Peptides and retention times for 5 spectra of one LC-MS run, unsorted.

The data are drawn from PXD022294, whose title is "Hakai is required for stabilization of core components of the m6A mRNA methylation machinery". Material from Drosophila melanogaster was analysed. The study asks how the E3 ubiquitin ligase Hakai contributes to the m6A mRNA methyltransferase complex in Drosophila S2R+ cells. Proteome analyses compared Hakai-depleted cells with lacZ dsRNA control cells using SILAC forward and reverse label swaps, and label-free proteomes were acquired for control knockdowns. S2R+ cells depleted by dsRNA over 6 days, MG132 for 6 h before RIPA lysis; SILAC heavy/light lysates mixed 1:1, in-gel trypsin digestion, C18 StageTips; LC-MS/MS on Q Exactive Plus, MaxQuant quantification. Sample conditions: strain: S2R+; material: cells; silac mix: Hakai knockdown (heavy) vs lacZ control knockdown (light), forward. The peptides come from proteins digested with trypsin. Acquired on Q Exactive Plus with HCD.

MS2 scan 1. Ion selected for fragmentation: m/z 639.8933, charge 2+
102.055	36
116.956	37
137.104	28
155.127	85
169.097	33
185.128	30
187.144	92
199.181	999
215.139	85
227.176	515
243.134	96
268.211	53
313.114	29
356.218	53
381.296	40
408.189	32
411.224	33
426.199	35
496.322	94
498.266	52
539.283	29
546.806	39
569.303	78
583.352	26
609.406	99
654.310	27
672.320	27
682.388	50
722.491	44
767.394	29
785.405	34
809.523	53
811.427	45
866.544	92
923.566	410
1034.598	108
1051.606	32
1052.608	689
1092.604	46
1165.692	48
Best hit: LLEGGSLLDIIK(+8)
Posterior probability: 99%
Close rivals: none close
Matched peaks:
102.055	36	imm(E)
116.956	37	none
137.104	28	none
155.127	85	y1
169.097	33	none
185.128	30	none
187.144	92	none
199.181	999	a2
215.139	85	int(LE-CO)
227.176	515	b2
243.134	96	int(LE)
268.211	53	y2
313.114	29	none
356.218	53	b3
381.296	40	y3
408.189	32	none
411.224	33	none
426.199	35	none
496.322	94	y4
498.266	52	none
539.283	29	b6-H2O
546.806	39	none
569.303	78	none
583.352	26	y11++
609.406	99	y5
654.310	27	none
672.320	27	none
682.388	50	none
722.491	44	y6
767.394	29	none
785.405	34	none
809.523	53	y7
811.427	45	none
866.544	92	y8
923.566	410	y9
1034.598	108	y10-H2O
1051.606	32	none
1052.608	689	y10
1092.604	46	none
1165.692	48	y11
tR = 140.6 min

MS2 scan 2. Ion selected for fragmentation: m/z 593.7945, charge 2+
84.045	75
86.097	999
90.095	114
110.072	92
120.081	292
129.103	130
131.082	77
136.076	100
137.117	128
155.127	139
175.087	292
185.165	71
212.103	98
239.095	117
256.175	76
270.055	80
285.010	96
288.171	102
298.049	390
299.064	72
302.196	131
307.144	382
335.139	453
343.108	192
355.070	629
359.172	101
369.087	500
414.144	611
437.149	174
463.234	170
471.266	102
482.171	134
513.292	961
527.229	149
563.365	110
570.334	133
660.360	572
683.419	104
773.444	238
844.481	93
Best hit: C(nem)NALFPNFK(+8)
Posterior probability: 99%
Close rivals: none close
Matched peaks:
84.045	75	none
86.097	999	imm(L/I)
90.095	114	none
110.072	92	none
120.081	292	imm(F)
129.103	130	none
131.082	77	none
136.076	100	none
137.117	128	y1-H2O
155.127	139	y1
175.087	292	none
185.165	71	none
212.103	98	int(PN)
239.095	117	none
256.175	76	none
270.055	80	none
285.010	96	none
288.171	102	none
298.049	390	none
299.064	72	none
302.196	131	y2
307.144	382	none
335.139	453	none
343.108	192	b2
355.070	629	none
359.172	101	int(FPN)
369.087	500	none
414.144	611	b3
437.149	174	none
463.234	170	none
471.266	102	none
482.171	134	none
513.292	961	y4
527.229	149	b4
563.365	110	none
570.334	133	none
660.360	572	y5
683.419	104	none
773.444	238	y6
844.481	93	y7
tR = 136.2 min

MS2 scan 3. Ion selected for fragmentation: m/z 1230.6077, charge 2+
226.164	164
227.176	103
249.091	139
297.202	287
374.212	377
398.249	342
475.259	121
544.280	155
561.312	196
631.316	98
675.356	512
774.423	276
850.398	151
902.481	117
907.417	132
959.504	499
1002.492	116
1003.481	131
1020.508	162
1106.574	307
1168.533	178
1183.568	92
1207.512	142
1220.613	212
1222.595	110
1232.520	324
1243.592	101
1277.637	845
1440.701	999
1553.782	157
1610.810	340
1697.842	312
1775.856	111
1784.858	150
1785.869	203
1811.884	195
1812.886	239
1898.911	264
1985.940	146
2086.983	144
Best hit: IIM(ox)TSSNSGIYGNFGQVNYTAAK(+8)
Posterior probability: 99%
Close rivals: none close
Matched peaks:
226.164	164	y2
227.176	103	b2
249.091	139	int(M(ox)T)
297.202	287	y3
374.212	377	b3
398.249	342	y4
475.259	121	b4
544.280	155	b5-H2O
561.312	196	y5
631.316	98	b6-H2O
675.356	512	y6
774.423	276	y7
850.398	151	b8
902.481	117	y8
907.417	132	b9
959.504	499	y9
1002.492	116	b10-H2O
1003.481	131	b10-NH3
1020.508	162	b10
1106.574	307	y10
1168.533	178	none
1183.568	92	b11
1207.512	142	none
1220.613	212	y11
1222.595	110	none
1232.520	324	none
1243.592	101	none
1277.637	845	y12
1440.701	999	y13
1553.782	157	y14
1610.810	340	y15
1697.842	312	y16
1775.856	111	none
1784.858	150	none
1785.869	203	none
1811.884	195	y17
1812.886	239	y17 M+1
1898.911	264	y18
1985.940	146	y19
2086.983	144	y20
tR = 99.8 min

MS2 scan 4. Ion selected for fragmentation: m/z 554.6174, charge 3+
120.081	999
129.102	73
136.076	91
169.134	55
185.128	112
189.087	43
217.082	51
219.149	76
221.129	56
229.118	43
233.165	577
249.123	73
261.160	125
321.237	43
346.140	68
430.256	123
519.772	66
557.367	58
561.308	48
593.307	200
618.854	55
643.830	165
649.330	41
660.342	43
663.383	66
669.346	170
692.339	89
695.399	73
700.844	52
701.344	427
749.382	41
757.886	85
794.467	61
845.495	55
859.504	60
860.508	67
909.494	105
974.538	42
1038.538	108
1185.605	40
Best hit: FLDTFEDVM(ox)NLK(+8)R(+10)
Posterior probability: 99%
Close rivals: none close
Matched peaks:
120.081	999	imm(F)
129.102	73	none
136.076	91	none
169.134	55	none
185.128	112	y1
189.087	43	int(DT-CO)
217.082	51	int(DT)
219.149	76	none
221.129	56	int(TF-CO)
229.118	43	int(LD)
233.165	577	a2
249.123	73	int(TF)
261.160	125	b2
321.237	43	y2
346.140	68	none
430.256	123	none
519.772	66	y8++
557.367	58	none
561.308	48	y9-CH4SO++
593.307	200	y9++
618.854	55	none
643.830	165	y10++
649.330	41	none
660.342	43	none
663.383	66	none
669.346	170	y11-CH4SO++
692.339	89	y11-H2O++
695.399	73	y5
700.844	52	none
701.344	427	y11++
749.382	41	none
757.886	85	y12++
794.467	61	y6
845.495	55	y7-CH4SO
859.504	60	none
860.508	67	none
909.494	105	y7
974.538	42	y8-CH4SO
1038.538	108	y8
1185.605	40	y9
tR = 98.0 min

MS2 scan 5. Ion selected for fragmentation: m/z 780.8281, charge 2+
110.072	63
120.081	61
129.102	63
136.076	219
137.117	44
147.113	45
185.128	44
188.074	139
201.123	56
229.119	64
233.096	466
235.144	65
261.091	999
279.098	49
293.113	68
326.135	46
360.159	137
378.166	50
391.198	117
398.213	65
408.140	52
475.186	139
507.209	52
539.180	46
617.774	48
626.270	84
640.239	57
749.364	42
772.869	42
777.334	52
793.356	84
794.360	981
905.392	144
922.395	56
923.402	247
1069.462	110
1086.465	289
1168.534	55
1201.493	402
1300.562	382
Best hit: MEVDYEPAC(nem)NEK(+8)
Posterior probability: 99%
Close rivals: none close
Matched peaks:
110.072	63	none
120.081	61	none
129.102	63	none
136.076	219	imm(Y)
137.117	44	y1-H2O
147.113	45	none
185.128	44	none
188.074	139	none
201.123	56	int(EV-CO)
229.119	64	int(EV)
233.096	466	a2
235.144	65	none
261.091	999	b2
279.098	49	int(DY)
293.113	68	int(YE)
326.135	46	none
360.159	137	b3
378.166	50	int(VDY)
391.198	117	none
398.213	65	y3
408.140	52	int(DYE)
475.186	139	b4
507.209	52	int(EVDY)
539.180	46	none
617.774	48	none
626.270	84	y4
640.239	57	int(PAC(nem)NE)
749.364	42	none
772.869	42	none
777.334	52	y6-NH3
793.356	84	none
794.360	981	y6
905.392	144	y7-H2O
922.395	56	none
923.402	247	y7
1069.462	110	none
1086.465	289	y8
1168.534	55	none
1201.493	402	y9
1300.562	382	y10
tR = 73.1 min